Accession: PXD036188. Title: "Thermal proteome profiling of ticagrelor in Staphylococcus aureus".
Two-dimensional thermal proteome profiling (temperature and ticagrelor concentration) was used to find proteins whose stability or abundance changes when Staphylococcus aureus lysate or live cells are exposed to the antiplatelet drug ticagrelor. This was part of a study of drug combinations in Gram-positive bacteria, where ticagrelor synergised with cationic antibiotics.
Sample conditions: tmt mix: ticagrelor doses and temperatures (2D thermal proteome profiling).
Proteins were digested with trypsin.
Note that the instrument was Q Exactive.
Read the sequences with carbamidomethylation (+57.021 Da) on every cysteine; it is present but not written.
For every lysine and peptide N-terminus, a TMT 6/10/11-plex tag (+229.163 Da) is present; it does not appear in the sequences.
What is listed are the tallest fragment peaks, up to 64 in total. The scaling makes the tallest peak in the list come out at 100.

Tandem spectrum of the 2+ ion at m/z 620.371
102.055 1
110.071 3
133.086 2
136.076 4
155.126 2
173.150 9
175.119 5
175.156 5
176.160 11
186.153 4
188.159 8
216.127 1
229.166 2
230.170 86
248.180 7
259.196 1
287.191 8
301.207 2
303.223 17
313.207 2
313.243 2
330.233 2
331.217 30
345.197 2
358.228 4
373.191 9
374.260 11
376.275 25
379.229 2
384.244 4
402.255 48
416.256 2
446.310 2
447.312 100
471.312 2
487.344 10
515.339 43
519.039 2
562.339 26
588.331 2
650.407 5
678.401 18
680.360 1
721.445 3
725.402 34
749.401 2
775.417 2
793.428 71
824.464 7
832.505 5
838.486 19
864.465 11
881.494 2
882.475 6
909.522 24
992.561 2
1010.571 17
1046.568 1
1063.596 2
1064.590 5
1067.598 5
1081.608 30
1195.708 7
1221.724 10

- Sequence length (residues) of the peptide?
  7 residues.

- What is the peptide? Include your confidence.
  TALYDAK, 99%

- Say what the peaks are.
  [(447.312, "y2"), (230.170, "intact tag"), (793.428, "b5"), (402.255, "b2"), (515.339, "b3"), (725.402, "y4"), (331.217, "b1"), (562.339, "y3"), (376.275, "y1"), (909.522, "y6"), (838.486, "y5"), (678.401, "b4"), (303.223, "a1"), (374.260, "a2"), (864.465, "b6"), (487.344, "a3"), (650.407, "a4"), (384.244, "b2-H2O"), (136.076, "Imm-Y"), (775.417, "b5-H2O")]

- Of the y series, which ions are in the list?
  y1, y2, y3, y4, y5 and y6.

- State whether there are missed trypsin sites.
  No.